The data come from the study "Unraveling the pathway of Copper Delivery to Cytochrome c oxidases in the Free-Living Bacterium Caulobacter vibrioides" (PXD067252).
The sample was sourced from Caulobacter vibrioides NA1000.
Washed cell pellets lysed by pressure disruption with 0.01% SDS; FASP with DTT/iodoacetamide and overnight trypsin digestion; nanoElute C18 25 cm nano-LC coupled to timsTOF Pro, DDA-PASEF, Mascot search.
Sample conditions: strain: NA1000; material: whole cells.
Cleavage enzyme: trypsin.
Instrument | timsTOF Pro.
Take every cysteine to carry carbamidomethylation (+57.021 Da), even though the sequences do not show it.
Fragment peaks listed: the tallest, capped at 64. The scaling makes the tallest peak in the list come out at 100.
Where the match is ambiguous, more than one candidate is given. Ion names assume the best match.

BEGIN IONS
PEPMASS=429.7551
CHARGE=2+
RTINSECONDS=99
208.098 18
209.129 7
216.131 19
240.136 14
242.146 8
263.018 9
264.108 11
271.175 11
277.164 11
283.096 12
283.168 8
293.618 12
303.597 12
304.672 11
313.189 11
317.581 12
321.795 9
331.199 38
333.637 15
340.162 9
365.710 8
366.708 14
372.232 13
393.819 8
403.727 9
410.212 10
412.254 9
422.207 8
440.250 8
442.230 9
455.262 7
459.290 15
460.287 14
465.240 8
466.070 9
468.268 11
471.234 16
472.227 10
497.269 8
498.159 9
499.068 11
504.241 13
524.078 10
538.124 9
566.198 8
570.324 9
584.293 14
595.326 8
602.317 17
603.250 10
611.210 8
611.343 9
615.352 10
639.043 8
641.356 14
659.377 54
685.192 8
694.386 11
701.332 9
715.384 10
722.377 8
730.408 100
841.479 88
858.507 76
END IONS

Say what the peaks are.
{"y2-H2O": 216.13, "b3": 271.18, "b6-NH3++": 304.67, "b6++": 313.19, "y3": 331.20, "y7++": 365.71, "EKPS internal": 442.23, "y4": 459.29, "y5-H2O": 570.32, "y6-H2O": 641.36, "y6": 659.38, "b7-H2O": 694.39, "y7": 730.41, "prec": 858.51}

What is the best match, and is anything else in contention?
{"KAAEKPSK": "99%"}

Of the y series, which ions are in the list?
y3, y4, y6 and y7.

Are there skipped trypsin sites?
The count is 1, after K1.

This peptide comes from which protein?
ATP synthase protein I (CCNA_00374, A0A0H3C5Q8), residues 26 to 33.